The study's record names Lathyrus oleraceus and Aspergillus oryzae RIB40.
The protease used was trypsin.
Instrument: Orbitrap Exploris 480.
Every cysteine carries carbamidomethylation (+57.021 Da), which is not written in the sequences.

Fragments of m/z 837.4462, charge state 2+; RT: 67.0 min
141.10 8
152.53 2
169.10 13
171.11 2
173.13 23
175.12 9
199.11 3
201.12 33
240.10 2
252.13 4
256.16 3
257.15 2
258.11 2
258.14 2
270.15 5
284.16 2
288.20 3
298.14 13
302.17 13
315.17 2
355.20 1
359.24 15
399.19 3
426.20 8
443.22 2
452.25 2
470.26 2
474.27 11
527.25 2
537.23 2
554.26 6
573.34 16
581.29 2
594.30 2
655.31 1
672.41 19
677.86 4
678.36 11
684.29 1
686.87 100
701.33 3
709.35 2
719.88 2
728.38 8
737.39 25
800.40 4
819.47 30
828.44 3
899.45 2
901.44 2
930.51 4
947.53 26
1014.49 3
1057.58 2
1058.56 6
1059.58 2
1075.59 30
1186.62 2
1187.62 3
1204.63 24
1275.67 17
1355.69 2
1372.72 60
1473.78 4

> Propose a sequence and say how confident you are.
SLTPAEQQFVVDAIR
P(correct): 99%

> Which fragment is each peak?
175.12 is y1 +R; 288.20 is y2 +I; 359.24 is y3 +A; 474.27 is y4 +D; 573.34 is y5 +V; 672.41 is y6 +V; 819.47 is y7 +F; 947.53 is y8 +Q; 1075.59 is y9 +Q; 1204.63 is y10 +E; 1275.67 is y11 +A; 1372.72 is y12 +P; 686.87 is y12++; 1473.78 is y13 +T; 737.39 is y13++; 201.12 is b2 +SL; 302.17 is b3 +T; 470.26 is b5 +PA; 930.51 is y8-NH3; 1057.58 is y9-H2O; 1058.56 is y9-NH3; 1186.62 is y10-H2O; 1187.62 is y10-NH3; 594.30 is y10-NH3++; 1355.69 is y12-NH3; 677.86 is y12-H2O++; 678.36 is y12-NH3++; 728.38 is y13-H2O++; 284.16 is b3-H2O; 452.25 is b5-H2O; 581.29 is b6-H2O; 709.35 is b7-H2O; 173.13 is a2; 828.44 is p-H2O++; 141.10 is int. PA-CO; 169.10 is int. PA; 171.11 is int. TP-CO; 199.11 is int. TP; 240.10 is int. EQ-H2O; 252.13 is int. TPA-H2O; 258.11 is int. EQ; 270.15 is int. TPA; 298.14 is int. PAE; 399.19 is int. TPAE; 426.20 is int. PAEQ; 554.26 is int. PAEQQ; 701.33 is int. PAEQQF

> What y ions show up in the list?
y1, y2, y3, y4, y5, y6, y7, y8, y9, y10, y11, y12 and y13.

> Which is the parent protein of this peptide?
Catalase B (catB, Q877A8, Aspergillus oryzae), residues 487 to 501.

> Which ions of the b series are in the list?
b2, b3 and b5.